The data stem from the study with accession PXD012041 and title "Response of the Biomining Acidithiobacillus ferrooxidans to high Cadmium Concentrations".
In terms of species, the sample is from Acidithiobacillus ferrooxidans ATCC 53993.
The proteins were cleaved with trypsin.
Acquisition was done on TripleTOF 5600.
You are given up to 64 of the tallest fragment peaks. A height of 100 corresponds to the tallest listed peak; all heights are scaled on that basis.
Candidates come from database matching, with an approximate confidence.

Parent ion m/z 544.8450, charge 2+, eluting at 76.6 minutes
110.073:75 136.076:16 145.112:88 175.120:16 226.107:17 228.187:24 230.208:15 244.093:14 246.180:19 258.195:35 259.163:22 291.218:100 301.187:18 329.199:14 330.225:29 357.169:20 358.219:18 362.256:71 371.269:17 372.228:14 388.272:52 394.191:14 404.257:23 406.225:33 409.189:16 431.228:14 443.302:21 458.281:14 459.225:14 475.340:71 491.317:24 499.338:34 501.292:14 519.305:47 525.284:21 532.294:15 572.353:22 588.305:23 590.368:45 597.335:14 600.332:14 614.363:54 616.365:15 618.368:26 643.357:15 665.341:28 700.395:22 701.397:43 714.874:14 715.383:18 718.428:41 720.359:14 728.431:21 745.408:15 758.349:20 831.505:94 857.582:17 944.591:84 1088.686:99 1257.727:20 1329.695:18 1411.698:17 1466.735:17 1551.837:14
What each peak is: 291.218 [y1 +K[iTRAQ4plex]], 362.256 [y2 +A], 475.340 [y3 +L], 590.368 [y4 +D], 718.428 [y5 +Q], 831.505 [y6 +L], 258.195 [b1 +[iTRAQ4plex]-I], 499.338 [b3 +LQ], 614.363 [b4 +D], 572.353 [y4-H2O], 701.397 [y5-NH3], 597.335 [b4-NH3], 145.112 [whole tag]
Sequence: [iTRAQ4plex]-ILQDLAK[iTRAQ4plex] (prob. 0.99)
Cleavages seen: 6 of 6 | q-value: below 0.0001 | Precursor neutral mass: 1087.675 Da